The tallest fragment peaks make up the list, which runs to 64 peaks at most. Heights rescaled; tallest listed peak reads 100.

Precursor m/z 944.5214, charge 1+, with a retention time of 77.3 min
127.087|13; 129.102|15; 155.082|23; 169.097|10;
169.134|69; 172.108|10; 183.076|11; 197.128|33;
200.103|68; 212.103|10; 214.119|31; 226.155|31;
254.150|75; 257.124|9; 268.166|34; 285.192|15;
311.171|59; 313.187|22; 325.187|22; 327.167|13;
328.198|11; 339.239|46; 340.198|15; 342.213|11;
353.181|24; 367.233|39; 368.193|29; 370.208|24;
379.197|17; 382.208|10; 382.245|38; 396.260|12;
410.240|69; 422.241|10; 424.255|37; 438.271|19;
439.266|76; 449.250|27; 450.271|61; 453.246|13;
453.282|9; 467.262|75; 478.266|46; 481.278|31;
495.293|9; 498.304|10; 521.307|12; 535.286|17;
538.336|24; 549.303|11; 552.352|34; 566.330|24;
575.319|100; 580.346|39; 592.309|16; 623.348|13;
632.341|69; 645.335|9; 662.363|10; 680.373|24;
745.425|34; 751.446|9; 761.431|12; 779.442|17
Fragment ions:
379.197	y4+
478.266	y5+
575.319	y6+
632.341	y7+
745.425	y8+
200.103	b2+
313.187	b3+
370.208	b4+
467.262	b5+
566.330	b6+
623.348	b7+
680.373	b8+
779.442	b9+
449.250	b5-H2O+
549.303	b6-NH3+
662.363	b8-H2O+
761.431	b9-H2O+
172.108	a2+
285.192	a3+
342.213	a4+
439.266	a5+
538.336	a6+
751.446	a9+
214.119	int. VGG
254.150	int. GPV
268.166	int. LGP
311.171	int. GPVG
367.233	int. LGPV
410.240	int. PVGGV
Top hit: AQLGPVGGVF (confidence 0.99)
Precursor mass error: +1.5 ppm | Explained intensity: 58% | Backbone bonds with an ion: 8 of 9 | Species: Homo sapiens | Measured neutral mass: 943.514 Da

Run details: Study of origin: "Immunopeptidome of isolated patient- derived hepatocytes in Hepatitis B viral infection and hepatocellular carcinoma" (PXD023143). Source organism: Homo sapiens. Conditions of this sample: extract: HLA-I bound peptides (immunoprecipitation). Enzyme: none (no digestion step). How were the spectra acquired? On Orbitrap Fusion Lumos, using HCD.